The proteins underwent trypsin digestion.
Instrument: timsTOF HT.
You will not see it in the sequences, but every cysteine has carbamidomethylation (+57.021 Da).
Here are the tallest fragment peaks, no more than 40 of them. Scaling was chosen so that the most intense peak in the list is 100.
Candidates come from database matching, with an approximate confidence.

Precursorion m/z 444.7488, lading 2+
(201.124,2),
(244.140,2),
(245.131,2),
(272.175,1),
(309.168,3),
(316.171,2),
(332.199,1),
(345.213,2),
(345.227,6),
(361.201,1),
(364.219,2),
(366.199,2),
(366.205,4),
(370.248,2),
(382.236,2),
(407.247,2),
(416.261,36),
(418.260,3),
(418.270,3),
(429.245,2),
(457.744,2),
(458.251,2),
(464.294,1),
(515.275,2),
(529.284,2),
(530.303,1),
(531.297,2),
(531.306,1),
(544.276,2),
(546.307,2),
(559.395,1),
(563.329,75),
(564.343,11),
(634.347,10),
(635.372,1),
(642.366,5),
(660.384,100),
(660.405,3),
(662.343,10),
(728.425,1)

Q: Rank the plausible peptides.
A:
1. DLPFALGR - probable, 90%

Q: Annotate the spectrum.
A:
201.124,a2
332.199,internal FAL
345.227,y3
416.261,y4
544.276,b5
546.307,y5-NH3
563.329,y5
660.384,y6